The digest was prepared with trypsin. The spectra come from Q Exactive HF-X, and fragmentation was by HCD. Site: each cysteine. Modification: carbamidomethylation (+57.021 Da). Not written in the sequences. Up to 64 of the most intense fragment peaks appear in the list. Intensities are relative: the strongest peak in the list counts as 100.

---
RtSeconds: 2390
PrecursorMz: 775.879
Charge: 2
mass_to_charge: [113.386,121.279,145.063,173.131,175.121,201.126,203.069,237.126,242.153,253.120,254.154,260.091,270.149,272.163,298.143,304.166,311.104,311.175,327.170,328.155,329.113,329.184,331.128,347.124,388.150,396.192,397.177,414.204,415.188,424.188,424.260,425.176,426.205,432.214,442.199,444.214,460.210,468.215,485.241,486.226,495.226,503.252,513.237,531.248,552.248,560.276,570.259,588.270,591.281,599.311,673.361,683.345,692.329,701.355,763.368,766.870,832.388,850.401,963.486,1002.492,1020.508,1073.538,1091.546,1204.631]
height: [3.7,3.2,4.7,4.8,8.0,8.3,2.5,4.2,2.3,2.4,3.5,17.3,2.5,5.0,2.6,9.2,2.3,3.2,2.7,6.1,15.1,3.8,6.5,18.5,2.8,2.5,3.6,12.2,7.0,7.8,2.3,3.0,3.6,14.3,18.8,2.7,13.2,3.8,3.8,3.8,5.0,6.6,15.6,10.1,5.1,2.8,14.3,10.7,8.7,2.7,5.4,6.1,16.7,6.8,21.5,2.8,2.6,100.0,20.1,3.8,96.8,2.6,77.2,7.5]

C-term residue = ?
That is arginine (R).

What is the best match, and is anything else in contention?
- SGDSLAGISATSAEER [99%]

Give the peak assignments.
850.401: y8
1020.508: y10
1091.546: y11
763.368: y7
963.486: y9
442.199: b5-H2O
347.124: b4
260.091: b3
692.329: y6
513.237: b6-H2O
329.113: b4-H2O
570.259: b7-H2O
432.214: a5
460.210: b5
588.270: b7
531.248: b6
304.166: y2
591.281: y5
201.126: internal SL
175.121: y1
1204.631: y12
701.355: b8
503.252: a6
683.345: b8-H2O
673.361: a8
272.163: internal SLA
173.131: internal SL-CO
145.063: b2
1002.492: y10-H2O
329.184: internal SLAG
254.154: internal SLA-H2O
766.870: precursor-H2O 2+
560.276: a7
1073.538: y11-H2O
832.388: y8-H2O
203.069: internal DS
242.153: internal LAG

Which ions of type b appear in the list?
b2, b3, b4, b5, b6, b7 and b8.

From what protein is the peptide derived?
Ethanolamine ammonia-lyase large subunit (eutB, A0AAW9JR96, Carnobacterium maltaromaticum), residues 29 to 44.

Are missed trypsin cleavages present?
No missed cleavages.

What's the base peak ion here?
m/z 850.401 is y8: the last 8 residues (SATSAEER), charge 1+.